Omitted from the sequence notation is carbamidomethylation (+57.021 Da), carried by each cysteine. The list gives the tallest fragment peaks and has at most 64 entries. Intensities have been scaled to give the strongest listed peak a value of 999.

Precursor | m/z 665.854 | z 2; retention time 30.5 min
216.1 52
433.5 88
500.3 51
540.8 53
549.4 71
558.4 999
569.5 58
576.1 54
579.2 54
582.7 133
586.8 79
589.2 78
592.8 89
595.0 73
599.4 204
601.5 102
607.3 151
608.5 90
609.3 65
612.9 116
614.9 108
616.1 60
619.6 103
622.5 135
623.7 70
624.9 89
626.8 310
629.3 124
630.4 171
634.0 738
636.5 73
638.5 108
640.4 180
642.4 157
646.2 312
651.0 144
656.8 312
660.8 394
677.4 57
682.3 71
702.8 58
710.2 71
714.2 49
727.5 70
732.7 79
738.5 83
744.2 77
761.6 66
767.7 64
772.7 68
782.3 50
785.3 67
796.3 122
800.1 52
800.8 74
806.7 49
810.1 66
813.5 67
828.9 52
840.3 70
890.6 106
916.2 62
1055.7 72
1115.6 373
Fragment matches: y5 599.4, y6 727.5, y7 890.6, y9 1115.6, y9²⁺ 558.4, y10²⁺ 622.5, b2 216.1, b9 1055.7, b10²⁺ 592.8, precursor-H2O²⁺ 656.8
Putative IDs:
  SKPQYKPPEEK (confidence 0.99)
Modifications: none
Calculated monoisotopic mass: 1329.6929 Da
Explained intensity: 29%
Backbone bonds with an ion: 7 of 10
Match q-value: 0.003
Neutral mass: 1329.693 Da

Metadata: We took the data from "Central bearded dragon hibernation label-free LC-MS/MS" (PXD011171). The sample under study is from Pogona vitticeps. Proteins were digested with trypsin. Instrument = Orbitrap Fusion Lumos. MS2 resolution: low (0.5 m/z tolerance).